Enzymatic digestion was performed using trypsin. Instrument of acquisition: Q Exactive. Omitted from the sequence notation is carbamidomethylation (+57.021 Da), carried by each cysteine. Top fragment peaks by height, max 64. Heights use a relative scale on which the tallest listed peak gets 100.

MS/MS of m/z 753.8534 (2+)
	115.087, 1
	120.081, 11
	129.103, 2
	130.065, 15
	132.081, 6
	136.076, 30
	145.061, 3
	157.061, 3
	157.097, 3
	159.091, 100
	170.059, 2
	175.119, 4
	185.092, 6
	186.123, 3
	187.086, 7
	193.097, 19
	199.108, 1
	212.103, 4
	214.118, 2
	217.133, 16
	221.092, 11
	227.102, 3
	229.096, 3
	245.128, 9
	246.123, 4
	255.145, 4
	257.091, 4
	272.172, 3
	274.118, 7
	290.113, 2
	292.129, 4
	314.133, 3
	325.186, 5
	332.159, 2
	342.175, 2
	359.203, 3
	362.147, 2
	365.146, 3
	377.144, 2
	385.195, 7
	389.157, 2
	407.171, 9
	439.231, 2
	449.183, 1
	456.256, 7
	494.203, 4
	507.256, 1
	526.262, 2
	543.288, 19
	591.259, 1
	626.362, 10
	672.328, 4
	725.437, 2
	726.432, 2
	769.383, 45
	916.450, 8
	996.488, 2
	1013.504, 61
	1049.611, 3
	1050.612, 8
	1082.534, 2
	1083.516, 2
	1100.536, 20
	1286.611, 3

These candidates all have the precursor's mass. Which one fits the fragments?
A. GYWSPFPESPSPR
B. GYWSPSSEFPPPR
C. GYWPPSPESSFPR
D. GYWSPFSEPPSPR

Answer: A
Per candidate, the matched b and y ions number 17 for A, 11 for B, 6 for C and 15 for D.

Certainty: 0.99
Peaks accounted for: Imm-F at 120.08; Imm-Y at 136.08; int. SP-CO at 157.10; Imm-W at 159.09; y1 at 175.12; int. SP at 185.09; a2 at 193.10; int. PE-CO at 199.11; int. PF-CO at 217.13; b2 at 221.09; int. PE at 227.10; int. PF at 245.13; int. WS-CO at 246.12; y2-NH3 at 255.15; y2 at 272.17; int. WS at 274.12; int. PES at 314.13; int. SPF at 332.16; y3-NH3 at 342.18; y3 at 359.20; y7^2 at 385.20; b3-H2O at 389.16; b3 at 407.17; y4-NH3 at 439.23; y4 at 456.26; b4 at 494.20; y9^2 at 507.26; y5-NH3 at 526.26; y5 at 543.29; b5 at 591.26; y6 at 672.33; y7 at 769.38; y8 at 916.45; y9 at 1013.50; y10-H2O at 1082.53; y10-NH3 at 1083.52; y10 at 1100.54; y11 at 1286.61